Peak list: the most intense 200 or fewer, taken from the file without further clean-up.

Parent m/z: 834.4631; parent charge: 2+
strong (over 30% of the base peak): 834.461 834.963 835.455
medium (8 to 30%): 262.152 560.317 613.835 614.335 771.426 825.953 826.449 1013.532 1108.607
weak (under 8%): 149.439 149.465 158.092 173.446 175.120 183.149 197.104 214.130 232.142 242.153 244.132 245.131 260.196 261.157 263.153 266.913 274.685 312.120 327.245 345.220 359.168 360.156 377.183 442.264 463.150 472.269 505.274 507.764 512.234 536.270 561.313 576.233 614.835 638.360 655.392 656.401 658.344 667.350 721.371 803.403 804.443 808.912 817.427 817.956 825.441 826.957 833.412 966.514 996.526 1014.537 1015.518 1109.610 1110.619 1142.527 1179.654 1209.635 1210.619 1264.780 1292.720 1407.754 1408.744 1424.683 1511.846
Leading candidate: KVVN[Deamidated]GRPIGADALNSR, 99%
Formula: C70H122N24O23 | Monoisotopic mass: 1666.9115 Da | Mass error: +0.1 ppm | Matched intensity: 70% | From protein: Oxidoreductase, 2-nitropropane dioxygenase family protein (HMPREF0397_0307, D5RAS2) | Protein's organism: Fusobacterium nucleatum | Order not fixed by the main ion series: K1-V3, G5-R6, P7-I8, G9-D11
Peaks accounted for: 158.092 -> y1-NH3 | 175.120 -> y1 | 214.130 -> int GR | 242.153 -> int IGA | 262.152 -> y2 | 263.153 -> y2 M+1 | 327.245 -> b3 | 359.168 -> y3-NH3 | 442.264 -> b4 | 560.317 -> y5 | 613.835 -> y12++ | 614.335 -> y12++ M+1 | 614.835 -> y12++ M+2 | 638.360 -> b6-NH3 | 655.392 -> b6 | 656.401 -> b6 M+1 | 803.403 -> y8 | 825.953 -> precursor-NH3++ | 826.449 -> precursor-NH3++ M+1 | 826.957 -> precursor-NH3++ M+2 | 834.461 -> precursor++ | 834.963 -> precursor++ M+1 | 996.526 -> y10-NH3 | 1013.532 -> y10 | 1014.537 -> y10 M+1 | 1108.607 -> b11 | 1109.610 -> b11 M+1 | 1110.619 -> b11 M+2 | 1179.654 -> b12 | 1209.635 -> y12-NH3 | 1292.720 -> b13

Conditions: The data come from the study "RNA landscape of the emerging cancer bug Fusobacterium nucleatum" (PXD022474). The sample was taken from Fusobacterium nucleatum subsp. nucleatum ATCC 23726. Sample conditions: strain: ATCC 23726. The proteins were cleaved with trypsin. The measurements used Orbitrap Fusion as the mass spectrometer and HCD for fragmentation.